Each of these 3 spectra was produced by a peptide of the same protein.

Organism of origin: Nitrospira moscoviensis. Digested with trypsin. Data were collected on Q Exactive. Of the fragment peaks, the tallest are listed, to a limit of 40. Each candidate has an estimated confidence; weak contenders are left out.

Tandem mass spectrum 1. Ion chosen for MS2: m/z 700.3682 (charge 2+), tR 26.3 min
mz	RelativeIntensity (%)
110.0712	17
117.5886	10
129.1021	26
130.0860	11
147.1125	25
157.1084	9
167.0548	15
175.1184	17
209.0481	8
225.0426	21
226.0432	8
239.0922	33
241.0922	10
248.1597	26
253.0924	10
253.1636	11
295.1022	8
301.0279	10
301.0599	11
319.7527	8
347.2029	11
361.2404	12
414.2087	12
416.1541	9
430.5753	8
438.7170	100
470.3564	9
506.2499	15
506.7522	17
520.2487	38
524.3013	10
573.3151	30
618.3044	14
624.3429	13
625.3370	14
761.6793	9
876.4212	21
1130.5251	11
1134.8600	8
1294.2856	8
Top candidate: RQEPIHDYLTK
Estimated confidence: near certain, 99%
Alternative assignments: none found
Assigned peaks:
- 110.0712: Imm-H
- 129.1021: y1-H2O
- 130.0860: y1-NH3
- 147.1125: y1
- 248.1597: y2
- 253.0924: int HD
- 361.2404: y3
- 414.2087: b3
- 416.1541: int HDY
- 438.7170: b7++
- 520.2487: b8++
- 524.3013: y4
- 618.3044: b10-H2O++
- 624.3429: b5
- 876.4212: b7

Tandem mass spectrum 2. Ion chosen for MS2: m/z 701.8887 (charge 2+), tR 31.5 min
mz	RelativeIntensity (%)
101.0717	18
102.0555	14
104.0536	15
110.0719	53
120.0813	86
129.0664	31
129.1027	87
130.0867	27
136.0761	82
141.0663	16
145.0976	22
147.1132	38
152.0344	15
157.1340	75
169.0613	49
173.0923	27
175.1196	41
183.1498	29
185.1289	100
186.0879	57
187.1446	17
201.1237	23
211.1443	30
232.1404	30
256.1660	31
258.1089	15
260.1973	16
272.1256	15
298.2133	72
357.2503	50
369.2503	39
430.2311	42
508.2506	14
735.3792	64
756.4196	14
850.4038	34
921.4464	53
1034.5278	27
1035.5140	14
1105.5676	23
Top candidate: AILALADGAVFEGR
Estimated confidence: near certain, 99%
Alternative assignments: none found
Assigned peaks:
- 101.0717: int GA-CO
- 102.0555: Imm-E
- 120.0813: Imm-F
- 129.0664: int GA
- 157.1340: a2
- 175.1196: y1
- 185.1289: b2
- 232.1404: y2
- 256.1660: int ALA
- 298.2133: b3
- 369.2503: b4
- 508.2506: y4
- 735.3792: y7
- 850.4038: y8
- 921.4464: y9
- 1034.5278: y10
- 1105.5676: y11

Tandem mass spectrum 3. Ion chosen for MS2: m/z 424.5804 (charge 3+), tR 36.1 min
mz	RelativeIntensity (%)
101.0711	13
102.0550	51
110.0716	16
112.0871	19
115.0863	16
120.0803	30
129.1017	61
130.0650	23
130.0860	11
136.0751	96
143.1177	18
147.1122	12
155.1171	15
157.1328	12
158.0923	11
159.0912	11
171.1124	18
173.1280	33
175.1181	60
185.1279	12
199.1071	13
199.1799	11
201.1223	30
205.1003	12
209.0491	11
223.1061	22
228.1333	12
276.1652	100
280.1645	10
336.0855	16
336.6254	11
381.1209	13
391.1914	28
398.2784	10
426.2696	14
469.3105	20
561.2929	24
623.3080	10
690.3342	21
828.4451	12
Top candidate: AKVVAIEGLDTR
Estimated confidence: near certain, 98%
Alternative assignments: none found
Assigned peaks:
- 102.0550: Imm-E
- 112.0871: Imm-R-NH3
- 158.0923: y1-NH3
- 175.1181: y1
- 276.1652: y2
- 391.1914: y3
- 398.2784: b4
- 469.3105: b5
- 561.2929: y5
- 690.3342: y6

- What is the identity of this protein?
  Carbamoyl phosphate synthase small chain (carA, A0A0K2GGG2).

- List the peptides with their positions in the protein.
  AILALADGAVFEGR (4-17), RQEPIHDYLTK (93-103), AKVVAIEGLDTR (104-115).

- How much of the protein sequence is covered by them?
  They cover 9% of the protein, 37 of its 392 residues.